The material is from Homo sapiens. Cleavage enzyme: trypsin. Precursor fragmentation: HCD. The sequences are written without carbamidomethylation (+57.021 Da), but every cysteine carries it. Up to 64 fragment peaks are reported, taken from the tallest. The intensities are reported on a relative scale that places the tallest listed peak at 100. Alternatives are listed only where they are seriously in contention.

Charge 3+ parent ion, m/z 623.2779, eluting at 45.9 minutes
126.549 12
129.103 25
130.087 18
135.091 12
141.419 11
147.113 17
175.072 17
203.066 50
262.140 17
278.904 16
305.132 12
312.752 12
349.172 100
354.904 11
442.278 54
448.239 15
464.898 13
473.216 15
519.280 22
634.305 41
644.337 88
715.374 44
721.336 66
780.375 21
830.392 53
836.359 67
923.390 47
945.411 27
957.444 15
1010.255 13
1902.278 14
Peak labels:
m/z 349.172: y3
m/z 644.337: b6
m/z 836.359: y8
m/z 721.336: y7
m/z 442.278: b4
m/z 830.392: b8
m/z 203.066: int(SD)
m/z 923.390: y9
m/z 715.374: b7
m/z 634.305: y6
m/z 129.103: y1-H2O
m/z 519.280: y5
m/z 130.087: y1-NH3
m/z 147.113: y1
m/z 175.072: int(SD-CO)
m/z 262.140: y2
m/z 473.216: b9²⁺
m/z 448.239: y4
Candidates:
1. SRVVSDADDSDSDAVSDK 99%
Elemental formula: C72H118N22O36
Calculated monoisotopic mass: 1866.8079 Da
Mass error: +2.1 ppm
Cleavages seen: 13 of 17
Protein: Protein IWS1 homolog (IWS1, Q96ST2)
Position in protein: 411-428
Organism: Homo sapiens
Order not fixed by the main ion series: S1-V4, S5-D6